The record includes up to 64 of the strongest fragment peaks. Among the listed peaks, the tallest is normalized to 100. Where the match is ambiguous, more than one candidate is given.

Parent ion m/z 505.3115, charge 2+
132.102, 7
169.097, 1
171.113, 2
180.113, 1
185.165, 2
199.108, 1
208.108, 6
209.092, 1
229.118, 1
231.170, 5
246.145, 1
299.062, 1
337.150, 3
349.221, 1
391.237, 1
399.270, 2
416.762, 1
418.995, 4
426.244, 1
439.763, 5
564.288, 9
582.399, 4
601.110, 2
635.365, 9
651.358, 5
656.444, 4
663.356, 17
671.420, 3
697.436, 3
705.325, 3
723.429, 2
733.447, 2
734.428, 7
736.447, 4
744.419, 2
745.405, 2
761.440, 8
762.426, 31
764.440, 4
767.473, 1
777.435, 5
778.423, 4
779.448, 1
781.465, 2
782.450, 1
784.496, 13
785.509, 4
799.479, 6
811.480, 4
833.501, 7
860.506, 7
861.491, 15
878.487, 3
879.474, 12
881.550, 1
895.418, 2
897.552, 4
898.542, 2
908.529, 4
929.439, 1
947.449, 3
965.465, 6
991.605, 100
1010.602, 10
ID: QPQARVVVL
How sure: confident, 99%
Modifications: none
Chemical formula: C45H80N14O12
Calculated mass: 1008.6080 Da
Precursor error: +0.4 ppm
Share of listed intensity explained: 35%
Organism: Homo sapiens
Residues whose order the peaks leave open: A4-V7
Assignments: y1+ (132.102), b2-H2O+ (208.108), b2-NH3+ (209.092), y2+ (231.170), b3-NH3+ (337.150), b8++ (439.763), b5-NH3+ (564.288), y6+ (656.444), b6-NH3+ (663.356), b7-H2O+ (761.440), b7-NH3+ (762.426), y7-NH3+ (767.473), b7+ (779.448), y7+ (784.496), b8-H2O+ (860.506), b8-NH3+ (861.491), y8+ (881.550)

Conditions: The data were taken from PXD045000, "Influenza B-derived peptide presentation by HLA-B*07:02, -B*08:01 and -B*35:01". The sample was taken from Homo sapiens. Sample conditions: strain: C1R.B*07:02; material: B-lymphoblastoid cells; genotype: transfected with HLA-B*07:02; treatment: uninfected; extract: HLA class I peptides immunopurified with W6/32 antibody; fraction: pool 6. The workflow contained no protease digestion step. Instrument of acquisition: Q Exactive.